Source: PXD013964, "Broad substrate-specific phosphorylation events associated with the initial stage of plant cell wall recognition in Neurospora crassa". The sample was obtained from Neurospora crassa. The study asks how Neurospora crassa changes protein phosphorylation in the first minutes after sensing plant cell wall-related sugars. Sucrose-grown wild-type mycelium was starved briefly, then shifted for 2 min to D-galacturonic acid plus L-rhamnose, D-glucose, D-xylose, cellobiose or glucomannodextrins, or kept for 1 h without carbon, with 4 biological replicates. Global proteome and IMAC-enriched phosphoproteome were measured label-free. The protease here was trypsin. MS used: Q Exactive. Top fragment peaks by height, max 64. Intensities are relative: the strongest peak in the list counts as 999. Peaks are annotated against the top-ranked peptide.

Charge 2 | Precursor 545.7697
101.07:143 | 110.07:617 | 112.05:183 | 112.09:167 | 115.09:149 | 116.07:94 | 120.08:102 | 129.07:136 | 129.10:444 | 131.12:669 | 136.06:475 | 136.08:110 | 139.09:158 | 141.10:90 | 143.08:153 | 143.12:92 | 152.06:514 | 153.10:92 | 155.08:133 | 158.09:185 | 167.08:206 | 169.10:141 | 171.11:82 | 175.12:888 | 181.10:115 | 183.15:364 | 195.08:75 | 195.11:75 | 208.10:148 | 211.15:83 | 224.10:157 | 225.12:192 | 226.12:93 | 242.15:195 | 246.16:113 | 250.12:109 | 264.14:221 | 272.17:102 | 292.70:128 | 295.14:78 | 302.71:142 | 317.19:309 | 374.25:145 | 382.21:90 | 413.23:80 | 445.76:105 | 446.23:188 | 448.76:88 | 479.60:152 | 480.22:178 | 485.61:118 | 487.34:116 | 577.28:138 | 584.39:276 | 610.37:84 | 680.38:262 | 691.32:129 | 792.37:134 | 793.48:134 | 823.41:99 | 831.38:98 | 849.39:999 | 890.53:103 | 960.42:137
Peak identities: {"175.12": "y1 +R", "246.16": "y2 +A", "317.19": "y3 +A", "446.23": "y4 +E", "577.28": "y5 +M", "691.32": "y6 +N", "792.37": "y7 +T", "849.39": "y8 +G", "242.15": "b2 +LQ", "158.09": "y1-NH3", "831.38": "y8-H2O", "960.42": "y9-NH3", "480.22": "y9-H2O²⁺", "225.12": "b2-NH3", "382.21": "b4-H2O", "101.07": "immonium Q", "112.09": "immonium R-NH3"}
Peptide: LQGTNMEAAR (0.99)
Elemental formula: C43H75N15O16S
Calculated monoisotopic mass: 1089.5237 Da
Error: +1.1 ppm
Backbone bonds with an ion: 8 of 9
Protein match: Succinate--CoA ligase [ADP-forming] subunit beta, mitochondrial (tca-9, Q9P567)
Residues: 392-401
Taxon: Neurospora crassa